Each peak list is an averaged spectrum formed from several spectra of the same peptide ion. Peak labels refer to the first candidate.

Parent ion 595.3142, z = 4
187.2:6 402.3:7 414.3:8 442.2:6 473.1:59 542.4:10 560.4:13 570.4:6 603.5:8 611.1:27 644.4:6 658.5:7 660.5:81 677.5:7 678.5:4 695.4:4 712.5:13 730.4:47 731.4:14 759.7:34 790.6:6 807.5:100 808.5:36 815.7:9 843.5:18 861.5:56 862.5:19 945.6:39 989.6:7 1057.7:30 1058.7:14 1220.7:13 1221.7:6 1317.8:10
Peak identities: y5 at 603.5, y6 +G at 660.5, y7 +F at 807.5, y8^2 +H at 473.1, y9 +L at 1057.7, y10 +Y at 1220.7, y10^2 at 611.1, y11 +P at 1317.8, y13^2 +LS at 759.7, b4 at 402.3, b6 +AS at 560.4, b9 +TSL at 861.5, y7-NH3 at 790.6, b6-H2O at 542.4, b7-NH3 at 644.4, b8-H2O at 730.4, b9-H2O at 843.5, y7 isotope at 808.5, b9 isotope at 862.5, y9 isotope at 1058.7, y10 isotope at 1221.7
What it could be:
1) KADSASTSLLSPYLHFGELSVR - 0.99
Molecular formula: C106H168N28O34
Calculated mass: 2377.2278 Da
Matched intensity: 82%
Residues the ladder does not order: K1-S4, A5-S6, T7-L9, L10-S11, E18-R22

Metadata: Organism: Zea mays. The data were collected using HCD fragmentation. Fragment tolerance: 0.5 m/z.